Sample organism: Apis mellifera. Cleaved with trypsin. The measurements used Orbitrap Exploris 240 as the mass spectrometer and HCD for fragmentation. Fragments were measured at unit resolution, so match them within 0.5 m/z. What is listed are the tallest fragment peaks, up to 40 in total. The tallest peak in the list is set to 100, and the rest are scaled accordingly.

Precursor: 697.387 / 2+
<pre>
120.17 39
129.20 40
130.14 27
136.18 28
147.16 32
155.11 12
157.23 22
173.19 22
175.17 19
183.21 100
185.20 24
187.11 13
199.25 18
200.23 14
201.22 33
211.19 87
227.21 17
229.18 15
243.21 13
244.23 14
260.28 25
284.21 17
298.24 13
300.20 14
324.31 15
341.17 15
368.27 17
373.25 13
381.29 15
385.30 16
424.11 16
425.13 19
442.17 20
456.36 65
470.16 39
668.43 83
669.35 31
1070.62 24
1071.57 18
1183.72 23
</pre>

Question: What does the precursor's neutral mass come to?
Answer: 1392.759 Da [(m/z − 1.00728) × 2].

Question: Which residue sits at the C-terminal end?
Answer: Arginine [R].

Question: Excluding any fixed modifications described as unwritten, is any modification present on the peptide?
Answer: No modification to report.

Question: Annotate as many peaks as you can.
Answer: y1-H2O (157.23), y1 (175.17), a2 (183.21), b2 (211.19), b3 (324.31), y3-NH3 (368.27), y3 (385.30), y4 (456.36), y6 (668.43), y6 13C (669.35), y10 (1070.62), y10 13C (1071.57), y11 (1183.72)

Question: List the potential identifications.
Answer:
* PLLSSLDPDAPIR, probability 0.99

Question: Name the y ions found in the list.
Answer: y1, y3, y4, y6, y10 and y11.

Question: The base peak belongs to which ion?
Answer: You are looking at a2 at m/z 183.21, which corresponds to the first 2 residues (PL), charge 1+, minus CO.